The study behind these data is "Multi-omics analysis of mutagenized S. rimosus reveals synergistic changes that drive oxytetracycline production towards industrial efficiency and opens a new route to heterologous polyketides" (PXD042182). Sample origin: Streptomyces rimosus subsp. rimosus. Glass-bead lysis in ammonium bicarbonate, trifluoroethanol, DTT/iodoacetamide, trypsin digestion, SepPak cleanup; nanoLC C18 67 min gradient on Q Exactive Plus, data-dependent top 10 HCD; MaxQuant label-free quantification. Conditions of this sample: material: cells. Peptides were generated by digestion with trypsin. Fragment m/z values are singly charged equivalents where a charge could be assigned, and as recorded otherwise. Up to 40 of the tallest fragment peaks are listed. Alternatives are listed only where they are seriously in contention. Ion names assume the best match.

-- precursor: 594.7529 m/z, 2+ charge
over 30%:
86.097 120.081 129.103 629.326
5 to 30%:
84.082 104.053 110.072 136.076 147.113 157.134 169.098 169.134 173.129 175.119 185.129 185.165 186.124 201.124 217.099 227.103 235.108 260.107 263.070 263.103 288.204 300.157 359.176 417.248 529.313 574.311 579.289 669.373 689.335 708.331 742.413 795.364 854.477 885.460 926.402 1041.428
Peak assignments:
- imm(M), 104.053
- imm(F), 120.081
- y1, 175.119
- a2, 235.108
- b2, 263.103
- y4, 579.289
- y5, 708.331
- y6, 795.364
- y7, 926.402
- y8, 1041.428
Proposed sequence: FDMSEFQER (0.99)
Molecular formula: C51H73N13O18S | Precursor mass error: -0.4 ppm | Backbone bonds with an ion: 6 of 8 | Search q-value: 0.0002 | Source protein: ATP-dependent Clp protease ATP-binding subunit ClpC (clpC1, A0ABY3YVF4) | Residues: 595-603